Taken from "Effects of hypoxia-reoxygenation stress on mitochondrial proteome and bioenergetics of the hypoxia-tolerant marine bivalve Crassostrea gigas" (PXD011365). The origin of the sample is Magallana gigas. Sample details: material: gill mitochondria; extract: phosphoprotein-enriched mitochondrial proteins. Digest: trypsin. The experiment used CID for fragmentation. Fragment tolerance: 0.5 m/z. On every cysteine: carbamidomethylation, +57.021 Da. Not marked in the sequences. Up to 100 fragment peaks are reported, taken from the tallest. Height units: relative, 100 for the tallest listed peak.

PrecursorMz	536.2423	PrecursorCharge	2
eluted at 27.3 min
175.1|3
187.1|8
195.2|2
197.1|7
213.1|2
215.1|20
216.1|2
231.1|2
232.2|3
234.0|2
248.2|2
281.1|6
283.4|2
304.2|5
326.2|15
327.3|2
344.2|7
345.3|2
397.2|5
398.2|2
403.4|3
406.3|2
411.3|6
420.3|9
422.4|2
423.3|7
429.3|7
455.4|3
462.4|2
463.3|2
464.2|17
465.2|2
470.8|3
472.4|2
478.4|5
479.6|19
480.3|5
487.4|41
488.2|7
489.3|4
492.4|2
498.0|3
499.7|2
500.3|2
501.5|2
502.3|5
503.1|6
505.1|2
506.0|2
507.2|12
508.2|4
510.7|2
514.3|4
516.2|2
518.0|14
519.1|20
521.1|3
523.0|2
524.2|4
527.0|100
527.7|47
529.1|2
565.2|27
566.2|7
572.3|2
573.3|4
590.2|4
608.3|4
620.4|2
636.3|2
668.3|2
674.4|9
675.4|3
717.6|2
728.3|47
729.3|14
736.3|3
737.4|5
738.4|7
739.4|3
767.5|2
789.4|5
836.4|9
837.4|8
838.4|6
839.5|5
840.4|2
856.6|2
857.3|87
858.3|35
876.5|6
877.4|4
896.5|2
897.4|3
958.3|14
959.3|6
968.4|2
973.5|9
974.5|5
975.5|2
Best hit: ITEYTCER (secure)
Chemical formula: C44H70N12O17S; Theoretical neutral mass: 1070.4703 Da; Error: -0.2 ppm; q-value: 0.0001; Stretches of unproven order: none
Marked peaks:
175.1 → y1
187.1 → a2
197.1 → b2-18
215.1 → b2
304.2 → y2
326.2 → b3-18
344.2 → b3
420.3 → y6-18^2
464.2 → y3
465.2 → y3 isotope
479.6 → y7^2
507.2 → b4
508.2 → b4 isotope
527.0 → precursor-18^2
565.2 → y4
566.2 → y4 isotope
590.2 → b5-18
608.3 → b5
728.3 → y5
729.3 → y5 isotope
857.3 → y6
858.3 → y6 isotope
897.4 → b7
958.3 → y7
959.3 → y7 isotope